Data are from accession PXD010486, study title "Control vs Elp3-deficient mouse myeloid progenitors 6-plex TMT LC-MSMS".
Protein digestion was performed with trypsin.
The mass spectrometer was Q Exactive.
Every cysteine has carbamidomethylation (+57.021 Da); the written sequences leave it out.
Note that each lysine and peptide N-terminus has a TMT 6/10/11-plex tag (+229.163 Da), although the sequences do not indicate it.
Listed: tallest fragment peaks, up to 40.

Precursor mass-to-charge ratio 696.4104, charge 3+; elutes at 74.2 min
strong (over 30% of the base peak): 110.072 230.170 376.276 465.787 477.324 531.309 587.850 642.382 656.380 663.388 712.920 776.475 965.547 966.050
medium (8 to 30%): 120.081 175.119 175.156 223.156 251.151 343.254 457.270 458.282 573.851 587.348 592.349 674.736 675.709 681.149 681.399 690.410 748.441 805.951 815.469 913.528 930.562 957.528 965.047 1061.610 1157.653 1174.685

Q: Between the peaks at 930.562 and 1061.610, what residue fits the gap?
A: Subtraction gives 131.048, which matches the residue mass of methionine (M) (131.040).

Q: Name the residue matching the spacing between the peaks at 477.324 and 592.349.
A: Delta = 115.025; match: aspartate (D) (residue mass 115.027).

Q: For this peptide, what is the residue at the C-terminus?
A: K (lysine).

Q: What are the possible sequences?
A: IDKDMIHIADTK [confident, 99%]

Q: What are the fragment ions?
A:
mz,ion
376.276,y1
477.324,y2
592.349,y3
663.388,y4
776.475,y5
913.528,y6
457.270,y6^2
1157.653,y8
815.469,y10^2
343.254,b1
458.282,b2
930.562,b4
465.787,b4^2
1061.610,b5
531.309,b5^2
1174.685,b6
587.850,b6^2
656.380,b7^2
712.920,b8^2
748.441,b9^2
805.951,b10^2
690.410,p-H2O^3
223.156,int IH-CO
251.151,int IH
110.072,H immonium
230.170,intact tag

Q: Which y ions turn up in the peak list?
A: y1, y2, y3, y4, y5, y6, y8 and y10.

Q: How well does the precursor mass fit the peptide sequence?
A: Theoretical m/z 696.4094; mass error +1.4 ppm.

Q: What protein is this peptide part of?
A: Eukaryotic translation initiation factor 3 subunit L (Eif3l, Q8QZY1), residues 523 to 534.

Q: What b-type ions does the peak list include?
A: b1, b2, b4, b5, b6, b7, b8, b9 and b10.